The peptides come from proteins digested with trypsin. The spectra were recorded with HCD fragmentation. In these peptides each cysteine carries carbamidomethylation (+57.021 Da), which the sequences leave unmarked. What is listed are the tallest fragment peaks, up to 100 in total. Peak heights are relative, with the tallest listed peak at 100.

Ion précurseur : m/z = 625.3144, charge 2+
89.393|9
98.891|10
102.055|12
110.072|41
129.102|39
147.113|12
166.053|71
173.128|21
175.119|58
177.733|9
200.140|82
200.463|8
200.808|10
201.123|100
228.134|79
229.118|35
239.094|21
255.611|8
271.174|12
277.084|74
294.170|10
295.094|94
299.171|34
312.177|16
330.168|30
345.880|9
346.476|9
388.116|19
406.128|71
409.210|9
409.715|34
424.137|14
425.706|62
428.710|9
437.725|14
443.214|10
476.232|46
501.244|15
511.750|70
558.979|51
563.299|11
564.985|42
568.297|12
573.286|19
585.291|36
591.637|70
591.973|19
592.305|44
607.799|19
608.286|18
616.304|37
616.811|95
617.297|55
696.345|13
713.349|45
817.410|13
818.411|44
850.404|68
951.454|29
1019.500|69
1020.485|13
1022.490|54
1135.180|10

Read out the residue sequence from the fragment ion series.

The precursor has m/z 625.3144 and charge 2+, which gives a neutral mass of 1248.614 Da.

Start at 19.018 (water plus a proton) and follow the y series from the C-terminus:
y1 175.119: +156.101 = R
y2 312.177: +137.058 = H
y4 585.291: +273.114 = tentatively C(+57.02) + L/I, or S + W, order unknown
y5 713.349: +128.058 = Q
y6 850.404: +137.055 = H
y7 951.454: +101.050 = T
y8 1022.490: +71.036 = A
Final y -> MH+: 227.13 = tentatively A + R, or L/I + N, or Q + V, order unknown

b ladder from the N-terminus, baseline proton = 1.007:
b2 228.134: +227.127 = tentatively A + R, or L/I + N, or Q + V, order unknown
b3 299.171: +71.037 = A

Putting the steps together: [gap 227.127]ATHQ[gap 273.114]HR. This is not a full sequence.

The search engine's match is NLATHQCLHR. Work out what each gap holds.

NL weighs 227.127, for the gap of 227.127.
C(cam)L weighs 273.115, for the gap of 273.114.
Its calculated mass is 1248.615 Da, and the precursor gives 1248.614.

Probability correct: 99%
Fragment assignments: 200.140 a(2), 228.134 b(2), 511.750 y(8)++, 850.404 y(6), 425.706 y(6)++, 175.119 y(1), 1022.490 y(8), 476.232 y(7)++, 713.349 y(5), 110.072 immonium H, 616.304 prec-H2O++, 585.291 y(4), 299.171 b(3), 951.454 y(7), 312.177 y(2), 568.297 y(9)++, 271.174 a(3)